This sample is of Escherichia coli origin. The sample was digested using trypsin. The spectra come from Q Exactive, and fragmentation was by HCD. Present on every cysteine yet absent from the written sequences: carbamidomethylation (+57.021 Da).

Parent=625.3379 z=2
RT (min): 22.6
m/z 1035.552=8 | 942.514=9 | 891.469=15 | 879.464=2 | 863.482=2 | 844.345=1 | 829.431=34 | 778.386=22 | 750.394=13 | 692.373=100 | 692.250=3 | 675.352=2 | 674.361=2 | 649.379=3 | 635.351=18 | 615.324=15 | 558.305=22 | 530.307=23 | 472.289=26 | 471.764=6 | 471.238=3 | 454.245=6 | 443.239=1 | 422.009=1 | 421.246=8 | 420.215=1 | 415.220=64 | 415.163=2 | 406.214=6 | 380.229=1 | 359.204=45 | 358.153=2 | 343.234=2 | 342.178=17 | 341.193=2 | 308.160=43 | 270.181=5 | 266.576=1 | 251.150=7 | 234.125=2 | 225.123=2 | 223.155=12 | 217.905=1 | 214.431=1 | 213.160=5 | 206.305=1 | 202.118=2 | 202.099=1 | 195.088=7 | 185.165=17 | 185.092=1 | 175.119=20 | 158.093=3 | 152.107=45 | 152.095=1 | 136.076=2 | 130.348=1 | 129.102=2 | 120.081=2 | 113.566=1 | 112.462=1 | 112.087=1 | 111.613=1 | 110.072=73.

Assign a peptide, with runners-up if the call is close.
[Gln->pyro-Glu]-QK[Crotonyl]LHGYLPSR
Reliability: 0.99
Could also be: n/a

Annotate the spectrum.
y1 at 175.119 | y3 at 359.204 | y4 at 472.289 | y5 at 635.351 | y6 at 692.373 | y7 at 829.431 | y7++ at 415.220 | y8 at 942.514 | y8++ at 471.764 | b2 at 308.160 | b3 at 421.246 | b4 at 558.305 | b5 at 615.324 | b6 at 778.386 | b7 at 891.469 | y1-NH3 at 158.093 | y3-H2O at 341.193 | y3-NH3 at 342.178 | y6-H2O at 674.361 | y6-NH3 at 675.352 | y7-H2O++ at 406.214 | a4 at 530.307 | a6 at 750.394 | a7 at 863.482 | internal-PS at 185.092 | internal-HG at 195.088 | internal-LH-CO at 223.155 | internal-LH at 251.150 | internal-HGY at 358.153 | internal-LHGY at 471.238 | imm. H at 110.072 | imm. R-NH3 at 112.087 | imm. Y at 136.076